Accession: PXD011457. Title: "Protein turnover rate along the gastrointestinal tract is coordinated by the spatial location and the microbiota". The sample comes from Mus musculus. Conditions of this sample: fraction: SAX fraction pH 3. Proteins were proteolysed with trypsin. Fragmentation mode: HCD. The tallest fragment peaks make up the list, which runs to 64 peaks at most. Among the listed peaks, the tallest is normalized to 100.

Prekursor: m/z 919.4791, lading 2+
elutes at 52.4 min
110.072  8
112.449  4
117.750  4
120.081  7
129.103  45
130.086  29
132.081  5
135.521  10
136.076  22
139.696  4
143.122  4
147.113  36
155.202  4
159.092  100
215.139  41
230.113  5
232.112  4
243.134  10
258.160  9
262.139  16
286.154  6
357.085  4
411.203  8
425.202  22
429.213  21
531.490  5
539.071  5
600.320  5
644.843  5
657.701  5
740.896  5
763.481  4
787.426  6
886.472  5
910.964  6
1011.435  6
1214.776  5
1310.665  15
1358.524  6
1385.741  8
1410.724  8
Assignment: EIWVSTAARNATIYDK
How sure: probable
Mods: none
Calculated mass: 1836.9370 Da
Bonds covered: 6 of 15
From protein: Phospholipase D1 (Pld1, Q9Z280)
Protein positions: 985-1000
Order not fixed by the main ion series: E1-I2, S5-I13
Explained peaks: {"y_1-H2O": 129.10, "y_1-NH3": 130.09, "immonium Y": 136.08, "y_1": 147.11, "immonium W": 159.09, "a_2": 215.14, "b_2": 243.13, "int(WV-CO)": 258.16, "y_2": 262.14, "int(WV)": 286.15, "b_3-H2O": 411.20, "y_3": 425.20, "b_3": 429.21, "prec-NH3++": 910.96, "y_12": 1310.67}